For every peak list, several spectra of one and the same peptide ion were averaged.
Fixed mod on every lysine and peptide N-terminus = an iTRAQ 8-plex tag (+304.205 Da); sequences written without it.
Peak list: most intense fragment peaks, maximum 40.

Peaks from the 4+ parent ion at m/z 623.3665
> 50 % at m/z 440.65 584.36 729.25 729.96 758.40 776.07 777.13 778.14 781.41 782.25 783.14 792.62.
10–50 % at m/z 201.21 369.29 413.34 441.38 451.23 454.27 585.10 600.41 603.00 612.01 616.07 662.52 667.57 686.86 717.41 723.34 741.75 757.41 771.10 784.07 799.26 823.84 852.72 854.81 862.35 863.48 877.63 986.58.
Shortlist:
  KGLTAEDVNEAFRK: high, 90%
Modifications: only the fixed ones
Molecular formula: C89[13C]21H184N29[15N]3O32
Matched intensity: 21%
Bond coverage: 6 of 13
Source protein: Glyceraldehyde-3-phosphate dehydrogenase GAPB, chloroplastic (GAPB, P25857)
Assignments:
369.29 → b1^2
413.34 → y4^2
451.23 → y1
454.27 → b3^2
584.36 → y7^2
662.52 → b7^2
741.75 → y10^2
792.62 → y11^2
877.63 → y13^2

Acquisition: organism=Arabidopsis thaliana. The fragments were produced by CID. Fragment tolerance: 0.5 m/z.